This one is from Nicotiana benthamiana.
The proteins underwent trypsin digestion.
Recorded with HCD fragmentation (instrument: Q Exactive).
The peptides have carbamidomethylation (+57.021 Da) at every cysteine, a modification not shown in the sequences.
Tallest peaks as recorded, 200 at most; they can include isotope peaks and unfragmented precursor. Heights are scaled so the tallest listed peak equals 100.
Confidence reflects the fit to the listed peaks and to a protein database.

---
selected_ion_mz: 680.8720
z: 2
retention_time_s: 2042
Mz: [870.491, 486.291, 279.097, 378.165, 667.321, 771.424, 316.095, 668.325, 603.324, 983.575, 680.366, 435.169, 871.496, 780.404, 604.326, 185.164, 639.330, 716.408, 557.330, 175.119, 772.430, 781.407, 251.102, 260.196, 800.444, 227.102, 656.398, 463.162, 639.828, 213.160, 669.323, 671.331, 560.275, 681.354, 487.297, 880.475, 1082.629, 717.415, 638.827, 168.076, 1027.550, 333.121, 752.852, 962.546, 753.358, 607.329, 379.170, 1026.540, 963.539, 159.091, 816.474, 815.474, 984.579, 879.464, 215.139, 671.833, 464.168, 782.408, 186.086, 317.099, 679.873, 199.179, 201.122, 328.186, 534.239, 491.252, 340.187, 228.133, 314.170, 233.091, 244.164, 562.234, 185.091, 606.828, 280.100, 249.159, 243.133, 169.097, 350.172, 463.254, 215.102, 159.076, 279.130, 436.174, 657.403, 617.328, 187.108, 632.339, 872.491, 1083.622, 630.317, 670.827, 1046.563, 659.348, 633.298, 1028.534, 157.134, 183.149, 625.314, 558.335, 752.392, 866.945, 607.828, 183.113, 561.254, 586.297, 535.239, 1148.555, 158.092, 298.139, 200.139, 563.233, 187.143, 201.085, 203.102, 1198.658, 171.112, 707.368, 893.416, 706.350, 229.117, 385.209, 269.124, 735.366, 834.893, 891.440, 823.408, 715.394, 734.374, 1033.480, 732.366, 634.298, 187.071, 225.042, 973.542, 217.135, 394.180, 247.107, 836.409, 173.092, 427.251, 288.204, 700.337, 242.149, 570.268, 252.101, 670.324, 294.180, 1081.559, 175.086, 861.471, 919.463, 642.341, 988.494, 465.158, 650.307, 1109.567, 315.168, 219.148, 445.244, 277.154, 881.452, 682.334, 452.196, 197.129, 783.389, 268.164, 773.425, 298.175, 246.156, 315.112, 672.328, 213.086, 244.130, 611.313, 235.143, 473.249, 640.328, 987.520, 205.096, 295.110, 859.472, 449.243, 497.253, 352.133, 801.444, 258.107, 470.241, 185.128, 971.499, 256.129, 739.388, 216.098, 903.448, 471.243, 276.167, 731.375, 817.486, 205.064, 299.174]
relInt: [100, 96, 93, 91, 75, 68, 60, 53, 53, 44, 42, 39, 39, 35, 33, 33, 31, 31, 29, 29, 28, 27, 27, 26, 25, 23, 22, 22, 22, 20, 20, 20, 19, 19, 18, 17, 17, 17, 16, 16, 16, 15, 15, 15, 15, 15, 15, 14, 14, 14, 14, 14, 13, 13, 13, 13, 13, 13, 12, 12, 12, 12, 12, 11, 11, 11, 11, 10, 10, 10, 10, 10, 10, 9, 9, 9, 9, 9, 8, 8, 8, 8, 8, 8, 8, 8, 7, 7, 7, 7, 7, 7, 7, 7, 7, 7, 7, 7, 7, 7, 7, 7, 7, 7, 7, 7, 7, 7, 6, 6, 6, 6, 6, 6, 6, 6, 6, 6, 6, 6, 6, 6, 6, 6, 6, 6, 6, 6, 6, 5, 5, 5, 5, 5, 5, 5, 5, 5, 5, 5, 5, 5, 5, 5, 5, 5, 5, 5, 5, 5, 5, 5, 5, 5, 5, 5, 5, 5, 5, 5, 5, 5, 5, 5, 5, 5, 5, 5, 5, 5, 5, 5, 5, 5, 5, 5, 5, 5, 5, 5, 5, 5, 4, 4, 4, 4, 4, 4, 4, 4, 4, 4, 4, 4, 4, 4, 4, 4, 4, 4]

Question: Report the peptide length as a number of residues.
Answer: Peptide length = 12 residues.

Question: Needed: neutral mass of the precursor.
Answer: The expression (m/z − 1.00728) × 2 evaluates to 1359.729 Da.

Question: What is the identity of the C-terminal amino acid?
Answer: Lysine, i.e. K.

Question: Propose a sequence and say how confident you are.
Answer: YDVIVDVAPEIK [very high]

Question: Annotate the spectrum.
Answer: a(2) at 251.10, y(2) at 260.20, internal VAP at 268.16, b(2) at 279.10, b(2) isotope at 280.10, internal APE at 298.14, internal VDV at 314.17, internal DVI at 328.19, internal PEI at 340.19, a(3) at 350.17, b(3) at 378.17, b(3) isotope at 379.17, internal VDVA at 385.21, internal DVIV at 427.25, a(4) at 463.25, y(4) at 486.29, y(4) isotope at 487.30, b(4) at 491.25, y(5) at 557.33, y(5) isotope at 558.34, y(6) at 656.40, y(6) isotope at 657.40, y(7) at 771.42, y(7) isotope at 772.43, y(8) at 870.49, y(8) isotope at 871.50, y(8) 2nd isotope at 872.49, y(9) at 983.58, y(9) isotope at 984.58
Probably co-isolated: QGM(+15.99)FVIPFM(+15.99)TR (2+, m/z 679.83): y(1) at 175.12, b(2) at 186.09, y(2) at 276.17, b(3) at 333.12, y(4) at 570.27, y(5) at 667.32, y(6) at 780.40, y(8) at 1026.54